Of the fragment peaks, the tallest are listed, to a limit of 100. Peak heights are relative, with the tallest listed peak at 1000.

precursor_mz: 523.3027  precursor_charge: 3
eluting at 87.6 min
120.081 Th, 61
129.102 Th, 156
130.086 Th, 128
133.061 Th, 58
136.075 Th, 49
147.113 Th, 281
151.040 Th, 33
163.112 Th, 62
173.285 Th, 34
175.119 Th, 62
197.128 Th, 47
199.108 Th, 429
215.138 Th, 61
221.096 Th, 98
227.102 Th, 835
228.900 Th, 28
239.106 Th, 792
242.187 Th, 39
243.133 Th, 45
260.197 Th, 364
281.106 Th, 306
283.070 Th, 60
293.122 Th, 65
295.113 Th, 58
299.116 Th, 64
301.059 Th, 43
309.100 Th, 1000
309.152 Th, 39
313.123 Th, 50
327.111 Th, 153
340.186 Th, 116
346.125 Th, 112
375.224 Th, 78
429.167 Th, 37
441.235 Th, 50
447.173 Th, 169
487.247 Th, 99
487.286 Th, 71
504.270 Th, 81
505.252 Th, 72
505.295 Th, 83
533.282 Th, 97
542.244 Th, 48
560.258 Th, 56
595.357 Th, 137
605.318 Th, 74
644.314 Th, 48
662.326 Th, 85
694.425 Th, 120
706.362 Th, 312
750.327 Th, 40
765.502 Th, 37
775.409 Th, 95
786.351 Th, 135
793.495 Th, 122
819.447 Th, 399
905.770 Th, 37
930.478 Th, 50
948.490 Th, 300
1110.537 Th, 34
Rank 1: LLRPDVVLETAWR (prob. 90%)
Calculated mass: 1566.8882 Da; Mass error: -1.2 ppm; Cleavages seen: 6 of 12; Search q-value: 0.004; Species: Homo sapiens; Measured neutral mass: 1566.886 Da; Specificity: one end was not made by the enzyme; Order not fixed by the main ion series: L1-D5, T10-W12
Fragment ions: {"175.119": "y(1)", "533.282": "y(4)", "595.357": "b(5)", "644.314": "y(5)-H2O", "662.326": "y(5)", "694.425": "b(6)", "765.502": "a(7)", "775.409": "y(6)", "793.495": "b(7)"}

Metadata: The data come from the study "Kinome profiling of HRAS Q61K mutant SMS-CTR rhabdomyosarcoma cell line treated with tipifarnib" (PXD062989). Species sampled: Homo sapiens. Study of adaptive kinome responses to the farnesyltransferase inhibitor tipifarnib in an HRAS Q61K mutant fusion-negative rhabdomyosarcoma cell line. Cells were exposed to 100 nM tipifarnib for 24 or 48 hours, and active kinases were captured by multiplexed kinase inhibitor beads for LC-MS profiling. Recorded for this sample: strain: SMS-CTR; material: rhabdomyosarcoma cell line; genotype: HRAS Q61K mutant; extract: multiplexed kinase inhibitor bead enrichment. Cleavage enzyme: trypsin. Note that the data were acquired on Q Exactive HF with HCD fragmentation.